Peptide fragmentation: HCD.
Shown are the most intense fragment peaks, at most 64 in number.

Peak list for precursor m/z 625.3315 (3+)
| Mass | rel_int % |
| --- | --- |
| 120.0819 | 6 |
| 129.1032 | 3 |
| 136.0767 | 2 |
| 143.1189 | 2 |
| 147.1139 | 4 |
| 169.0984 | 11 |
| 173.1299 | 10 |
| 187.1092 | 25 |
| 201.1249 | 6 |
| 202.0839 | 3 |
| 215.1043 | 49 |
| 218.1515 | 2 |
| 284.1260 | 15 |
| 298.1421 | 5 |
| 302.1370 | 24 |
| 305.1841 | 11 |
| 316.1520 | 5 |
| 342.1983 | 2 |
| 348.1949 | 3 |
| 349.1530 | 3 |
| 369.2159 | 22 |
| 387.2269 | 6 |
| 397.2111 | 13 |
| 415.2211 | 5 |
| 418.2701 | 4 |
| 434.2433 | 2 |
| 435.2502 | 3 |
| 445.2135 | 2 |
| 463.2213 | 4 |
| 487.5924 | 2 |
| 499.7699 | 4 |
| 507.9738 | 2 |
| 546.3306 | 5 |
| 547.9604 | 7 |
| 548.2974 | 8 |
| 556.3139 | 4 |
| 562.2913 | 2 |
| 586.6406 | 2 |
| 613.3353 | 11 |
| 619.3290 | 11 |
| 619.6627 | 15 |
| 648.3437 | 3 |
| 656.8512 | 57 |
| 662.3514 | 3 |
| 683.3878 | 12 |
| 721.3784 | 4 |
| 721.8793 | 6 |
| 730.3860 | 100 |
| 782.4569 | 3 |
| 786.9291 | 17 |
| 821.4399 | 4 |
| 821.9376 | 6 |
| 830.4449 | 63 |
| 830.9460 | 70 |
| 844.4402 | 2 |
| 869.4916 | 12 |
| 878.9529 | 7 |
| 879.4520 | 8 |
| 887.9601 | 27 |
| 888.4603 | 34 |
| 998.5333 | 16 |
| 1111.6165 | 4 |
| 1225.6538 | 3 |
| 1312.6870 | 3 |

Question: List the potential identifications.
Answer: VDSLFSNIESVHQISAK
Chance of being right: 0.99

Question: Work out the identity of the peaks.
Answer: 120.0819 [immonium F], 129.1032 [y1-H2O], 147.1139 [y1], 187.1092 [a2], 201.1249 [y2-NH3], 202.0839 [SN internal], 215.1043 [b2], 218.1515 [y2], 284.1260 [b3-H2O], 298.1421 [DSL-H2O internal], 302.1370 [b3], 305.1841 [y3], 316.1520 [DSL internal], 342.1983 [y6²⁺], 348.1949 [SLF internal], 349.1530 [FSN internal], 387.2269 [a4], 397.2111 [b4-H2O], 415.2211 [b4], 418.2701 [y4], 435.2502 [y8²⁺], 463.2213 [DSLF internal], 499.7699 [y9²⁺], 546.3306 [y5], 556.3139 [y10²⁺], 562.2913 [b5], 613.3353 [y11²⁺], 619.3290 [precursor-H2O³⁺], 619.6627 [precursor-H2O³⁺ isotope], 648.3437 [y12-NH3²⁺], 656.8512 [y12²⁺], 683.3878 [y6], 721.3784 [y13-H2O²⁺], 721.8793 [y13-NH3²⁺], 730.3860 [y13²⁺], 782.4569 [y7], 786.9291 [y14²⁺], 821.4399 [y15-H2O²⁺], 821.9376 [y15-NH3²⁺], 830.4449 [y15²⁺], 830.9460 [y15²⁺ isotope], 869.4916 [y8], 878.9529 [y16-H2O²⁺], 879.4520 [y16-NH3²⁺], 887.9601 [y16²⁺], 888.4603 [y16²⁺ isotope], 998.5333 [y9], 1111.6165 [y10], 1225.6538 [y11], 1312.6870 [y12]

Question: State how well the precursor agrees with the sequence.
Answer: Calc. m/z 625.3267, error +7.7 ppm.

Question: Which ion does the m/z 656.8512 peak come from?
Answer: The peak at m/z 656.8512 is assigned to y12²⁺, which represents the last 12 residues (SNIESVHQISAK), charge 2+.

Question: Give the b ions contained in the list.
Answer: b2, b3, b4 and b5.